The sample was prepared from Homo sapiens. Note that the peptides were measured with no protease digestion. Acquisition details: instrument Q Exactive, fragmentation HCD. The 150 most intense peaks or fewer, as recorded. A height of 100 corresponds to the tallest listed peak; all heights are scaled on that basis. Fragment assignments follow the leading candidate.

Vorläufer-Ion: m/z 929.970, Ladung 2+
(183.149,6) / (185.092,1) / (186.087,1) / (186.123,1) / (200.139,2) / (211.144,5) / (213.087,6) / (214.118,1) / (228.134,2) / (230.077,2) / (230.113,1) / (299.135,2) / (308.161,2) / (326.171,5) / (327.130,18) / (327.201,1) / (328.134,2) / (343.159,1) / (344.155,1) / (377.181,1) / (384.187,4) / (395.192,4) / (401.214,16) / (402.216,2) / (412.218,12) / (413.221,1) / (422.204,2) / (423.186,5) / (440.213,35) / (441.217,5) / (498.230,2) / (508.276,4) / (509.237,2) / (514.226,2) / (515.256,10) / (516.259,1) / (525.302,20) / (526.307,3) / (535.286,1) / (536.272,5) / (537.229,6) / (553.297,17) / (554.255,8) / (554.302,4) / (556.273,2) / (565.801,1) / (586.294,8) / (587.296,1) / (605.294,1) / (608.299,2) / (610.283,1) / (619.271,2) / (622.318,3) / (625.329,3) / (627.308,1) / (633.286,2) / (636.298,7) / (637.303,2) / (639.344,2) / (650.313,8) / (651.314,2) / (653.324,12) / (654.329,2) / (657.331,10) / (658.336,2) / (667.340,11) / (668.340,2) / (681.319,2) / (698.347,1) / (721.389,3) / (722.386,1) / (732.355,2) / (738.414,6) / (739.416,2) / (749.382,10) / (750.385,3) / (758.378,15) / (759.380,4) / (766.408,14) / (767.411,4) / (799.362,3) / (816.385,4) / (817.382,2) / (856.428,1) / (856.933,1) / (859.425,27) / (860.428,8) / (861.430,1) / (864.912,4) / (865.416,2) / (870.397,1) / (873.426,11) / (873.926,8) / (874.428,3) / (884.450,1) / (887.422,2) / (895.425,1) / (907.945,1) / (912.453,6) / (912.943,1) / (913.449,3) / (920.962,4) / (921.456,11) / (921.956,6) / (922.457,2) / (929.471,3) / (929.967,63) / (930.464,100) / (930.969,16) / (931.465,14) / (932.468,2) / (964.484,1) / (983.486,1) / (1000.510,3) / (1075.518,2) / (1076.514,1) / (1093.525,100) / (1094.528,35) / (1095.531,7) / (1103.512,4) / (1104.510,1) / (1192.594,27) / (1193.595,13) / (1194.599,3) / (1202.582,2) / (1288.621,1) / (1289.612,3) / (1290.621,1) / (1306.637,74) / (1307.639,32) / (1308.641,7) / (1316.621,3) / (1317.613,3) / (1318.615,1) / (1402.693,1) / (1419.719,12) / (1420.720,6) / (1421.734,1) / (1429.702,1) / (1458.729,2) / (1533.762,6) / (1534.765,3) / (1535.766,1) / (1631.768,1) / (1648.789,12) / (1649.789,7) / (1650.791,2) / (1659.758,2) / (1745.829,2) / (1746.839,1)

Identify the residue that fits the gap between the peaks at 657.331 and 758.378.
A residue mass of 101.048, that of threonine (T), matches the observed gap of 101.047.

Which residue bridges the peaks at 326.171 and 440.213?
Gap: 114.042 | Match: asparagine (N) | Residue mass: 114.043

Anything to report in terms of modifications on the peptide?
No, there is none to report.

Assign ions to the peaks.
401.214: y3; 515.256: y4; 586.294: y5; 657.331: y6; 758.378: y7; 859.425: y8; 1093.525: y10; 1192.594: y11; 1306.637: y12; 1419.719: y13; 1533.762: y14; 1648.789: y15; 1745.829: y16; 873.426: y16++; 211.144: b2; 326.171: b3; 440.213: b4; 553.297: b5; 667.340: b6; 766.408: b7; 1000.510: b9; 1458.729: b14; 384.187: y3-NH3; 498.230: y4-NH3; 1075.518: y10-H2O; 1288.621: y12-H2O; 1289.612: y12-NH3; 1402.693: y13-NH3; 1631.768: y15-NH3; 816.385: y15-NH3++; 864.912: y16-NH3++; 308.161: b3-H2O; 422.204: b4-H2O; 423.186: b4-NH3; 535.286: b5-H2O; 536.272: b5-NH3; 650.313: b6-NH3; 749.382: b7-NH3; 912.453: b8-NH3; 983.486: b9-NH3; 183.149: a2; 412.218: a4; 525.302: a5; 639.344: a6; 738.414: a7; 920.962: precursor-H2O++; 921.456: precursor-NH3++; 929.967: precursor++; 185.092: int(PD-CO); 186.087: int(AN); 186.123: int(NV-CO); 200.139: int(NI-CO); 213.087: int(PD); 214.118: int(NV); 228.134: int(NI); 230.077: int(DN); 327.130: int(PDN); 327.201: int(INV); 343.159: int(DNI); 377.181: int(NVY); 554.255: int(PDNIN); 653.324: int(PDNINV); 328.134: int(PDN) iso1; 402.216: y3 iso1; 413.221: a4 iso1; 441.217: b4 iso1; 516.259: y4 iso1; 526.307: a5 iso1; 554.302: b5 iso1; 587.296: y5 iso1; 651.314: b6-NH3 iso1; 654.329: int(PDNINV) iso1; 658.336: y6 iso1; 668.340: b6 iso1; 739.416: a7 iso1; 750.385: b7-NH3 iso1; 759.380: y7 iso1; 767.411: b7 iso1; 860.428: y8 iso1; 861.430: y8 iso2; 865.416: y16-NH3++ iso1; 873.926: y16++ iso1; 874.428: y16++ iso2; 913.449: b8-NH3 iso1; 921.956: precursor-NH3++ iso1; 922.457: precursor-NH3++ iso2; 930.464: precursor++ iso1; 930.969: precursor++ iso2; 931.465: precursor++ iso3; 1076.514: y10-H2O iso1; 1094.528: y10 iso1; 1095.531: y10 iso2; 1193.595: y11 iso1; 1194.599: y11 iso2; 1290.621: y12-NH3 iso1; 1307.639: y12 iso1; 1308.641: y12 iso2; 1420.720: y13 iso1; 1421.734: y13 iso2; 1534.765: y14 iso1; 1535.766: y14 iso2; 1649.789: y15 iso1; 1650.791: y15 iso2; 1746.839: y16 iso1

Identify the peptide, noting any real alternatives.
LPDNINVYATTAANPRE, confident, 99%

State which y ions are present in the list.
y3, y4, y5, y6, y7, y8, y10, y11, y12, y13, y14, y15 and y16.

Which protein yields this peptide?
Legumain (LGMN, Q99538), residues 198 to 214.

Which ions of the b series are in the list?
b2, b3, b4, b5, b6, b7, b9 and b14.

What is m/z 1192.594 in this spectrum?
That peak, m/z 1192.594, is y11: the last 11 residues (VYATTAANPRE), charge 1+.